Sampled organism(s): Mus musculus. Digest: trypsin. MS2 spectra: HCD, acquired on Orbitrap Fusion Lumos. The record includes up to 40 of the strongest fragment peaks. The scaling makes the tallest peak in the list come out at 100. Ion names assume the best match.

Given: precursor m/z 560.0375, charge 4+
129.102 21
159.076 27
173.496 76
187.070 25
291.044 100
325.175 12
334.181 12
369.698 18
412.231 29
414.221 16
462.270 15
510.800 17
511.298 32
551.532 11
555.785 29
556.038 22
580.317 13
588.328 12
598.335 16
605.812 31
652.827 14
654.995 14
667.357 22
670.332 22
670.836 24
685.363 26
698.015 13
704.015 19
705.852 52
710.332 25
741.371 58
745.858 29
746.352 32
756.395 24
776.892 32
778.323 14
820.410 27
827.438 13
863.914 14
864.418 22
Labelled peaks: 588.33 = y5, 605.81 = y10^2+, 670.33 = y11^2+, 705.85 = y12^2+, 741.37 = y13^2+, 776.89 = y14^2+, 820.41 = y15^2+, 863.91 = y16^2+, 412.23 = b4, 511.30 = b5, 598.34 = b6, 685.36 = b7, 756.40 = b8, 827.44 = b9, 414.22 = b9^2+, 129.10 = y1-H2O, 580.32 = b6-H2O, 667.36 = b7-H2O, 334.18 = b7-H2O^2+, 369.70 = b8-H2O^2+, 555.79 = parent-NH3^4+, 159.08 = int. AS, 556.04 = parent-NH3^4+ 13C, 670.84 = y11^2+ 13C, 864.42 = y16^2+ 13C
Suggested sequence: RPASVSSAAAEHEAREPSKEK
Est. probability: 90%
Not ruled out: -
Error: +0.6 ppm; Matched intensity: 60%; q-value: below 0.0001; Observed mass: 2236.121 Da; Stretches of unproven order: R1-S4, H12-E16, P17-K21